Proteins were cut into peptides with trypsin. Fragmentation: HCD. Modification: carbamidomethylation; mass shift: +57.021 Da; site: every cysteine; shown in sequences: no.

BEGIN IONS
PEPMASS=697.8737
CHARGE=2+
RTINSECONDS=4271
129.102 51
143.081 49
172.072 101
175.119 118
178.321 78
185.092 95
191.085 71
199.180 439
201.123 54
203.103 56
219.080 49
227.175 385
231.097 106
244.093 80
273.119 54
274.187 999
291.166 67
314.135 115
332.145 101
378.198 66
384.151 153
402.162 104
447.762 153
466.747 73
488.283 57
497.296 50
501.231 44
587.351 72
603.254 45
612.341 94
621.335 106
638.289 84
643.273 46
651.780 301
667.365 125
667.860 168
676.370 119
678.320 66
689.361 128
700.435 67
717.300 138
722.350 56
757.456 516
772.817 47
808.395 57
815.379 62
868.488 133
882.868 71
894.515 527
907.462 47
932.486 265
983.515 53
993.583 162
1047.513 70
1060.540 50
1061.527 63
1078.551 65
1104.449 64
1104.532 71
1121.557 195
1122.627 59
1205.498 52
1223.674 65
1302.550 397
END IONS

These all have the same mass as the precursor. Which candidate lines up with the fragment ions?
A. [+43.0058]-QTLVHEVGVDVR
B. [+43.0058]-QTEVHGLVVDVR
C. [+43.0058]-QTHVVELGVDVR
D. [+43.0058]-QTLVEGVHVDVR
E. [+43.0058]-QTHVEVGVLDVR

[+43.0058]-QTEVHGLVVDVR (B).

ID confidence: 0.85
Marked peaks:
b1	172.072
y1	175.119
internal TE-28	203.103
internal TE	231.097
b2	273.119
y2	274.187
b3-18	384.151
b3	402.162
y8(2+)	447.762
y4	488.283
y9(2+)	497.296
b4	501.231
y5	587.351
y11(2+)	612.341
b5	638.289
parent-17(2+)	689.361
y6	700.435
y7	757.456
b7	808.395
y8	894.515
b8	907.462
y9	993.583
b10-17	1104.532
b10	1121.557
y10	1122.627
y11	1223.674